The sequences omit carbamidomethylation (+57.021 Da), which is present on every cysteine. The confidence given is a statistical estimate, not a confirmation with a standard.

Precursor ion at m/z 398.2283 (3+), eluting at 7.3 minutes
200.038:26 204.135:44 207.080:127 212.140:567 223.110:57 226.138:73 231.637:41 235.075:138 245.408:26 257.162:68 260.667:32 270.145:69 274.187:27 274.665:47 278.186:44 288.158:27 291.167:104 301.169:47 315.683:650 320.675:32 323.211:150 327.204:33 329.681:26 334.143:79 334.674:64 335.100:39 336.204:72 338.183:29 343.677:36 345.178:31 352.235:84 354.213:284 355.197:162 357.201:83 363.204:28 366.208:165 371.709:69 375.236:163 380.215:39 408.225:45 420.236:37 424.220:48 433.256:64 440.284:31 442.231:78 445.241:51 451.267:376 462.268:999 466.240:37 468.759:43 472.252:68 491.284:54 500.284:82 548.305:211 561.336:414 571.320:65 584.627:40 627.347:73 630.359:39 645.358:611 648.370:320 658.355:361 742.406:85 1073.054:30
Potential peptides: {"AGKPPPPGK[+72.0211]SGK": "75%", "something else": "25%"}
Ions assigned:
204.135  y2
291.167  y3
491.284  y4
548.305  y5
645.358  y6
742.406  y7
371.709  y7++
420.236  y8++
468.759  y9++
257.162  b3
354.213  b4
451.267  b5
226.138  b5++
274.665  b6++
627.347  y6-H2O
336.204  b4-H2O
433.256  b5-H2O
323.211  int(KPP)
345.178  int(GK[+72.0211]S)
355.197  int(PGK[+72.0211])
442.231  int(PGK[+72.0211]S)

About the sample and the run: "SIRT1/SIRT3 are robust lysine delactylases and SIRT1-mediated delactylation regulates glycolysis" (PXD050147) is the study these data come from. The biological source of the sample is Homo sapiens. Sample conditions: strain: HepG2; material: cells; health: hepatoblastoma; genotype: SIRT1 knockout; extract: lysine lactylation peptide enrichment (pan anti-Kla). Proteolytic enzyme: trypsin. Acquisition details: instrument Q Exactive HF, fragmentation HCD.